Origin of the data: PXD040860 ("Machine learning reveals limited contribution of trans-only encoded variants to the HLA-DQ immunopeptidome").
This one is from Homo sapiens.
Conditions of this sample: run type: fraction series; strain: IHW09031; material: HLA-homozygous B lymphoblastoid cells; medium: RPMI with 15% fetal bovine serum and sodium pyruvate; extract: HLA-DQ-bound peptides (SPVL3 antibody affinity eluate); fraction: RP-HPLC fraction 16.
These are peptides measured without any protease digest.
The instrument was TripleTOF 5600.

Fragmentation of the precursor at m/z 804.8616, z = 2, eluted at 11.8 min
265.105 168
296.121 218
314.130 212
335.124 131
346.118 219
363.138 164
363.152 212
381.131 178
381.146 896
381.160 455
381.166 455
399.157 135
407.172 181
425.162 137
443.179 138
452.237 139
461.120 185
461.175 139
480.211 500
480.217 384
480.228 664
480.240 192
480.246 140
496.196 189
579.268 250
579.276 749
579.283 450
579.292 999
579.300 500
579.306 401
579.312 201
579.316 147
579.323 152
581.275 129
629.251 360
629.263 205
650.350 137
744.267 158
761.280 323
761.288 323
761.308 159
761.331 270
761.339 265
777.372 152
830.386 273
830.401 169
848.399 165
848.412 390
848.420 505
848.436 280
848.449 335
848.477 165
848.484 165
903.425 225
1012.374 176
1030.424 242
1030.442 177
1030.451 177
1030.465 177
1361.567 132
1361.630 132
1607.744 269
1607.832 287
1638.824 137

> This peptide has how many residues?
15 residues in total.

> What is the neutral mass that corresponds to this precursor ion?
1607.709 Da, i.e. (m/z − 1.00728) × 2.

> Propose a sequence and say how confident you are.
1) DQHVVPTAPDTEADN - near certain

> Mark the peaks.
| m/z | ion |
|---|---|
| 296.121 | PDT-H2O internal |
| 314.130 | PDT internal |
| 346.118 | DTE internal |
| 363.138 | b3-H2O |
| 381.146 | b3 |
| 443.179 | PDTE internal |
| 480.217 | b4 |
| 579.283 | b5 |
| 581.275 | b11++ |
| 744.267 | y7-NH3 |
| 761.288 | y7 |
| 830.401 | b8-H2O |
| 848.420 | b8 |
| 1030.424 | y10 |
| 1361.630 | b13 |

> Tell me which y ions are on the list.
y7 and y10.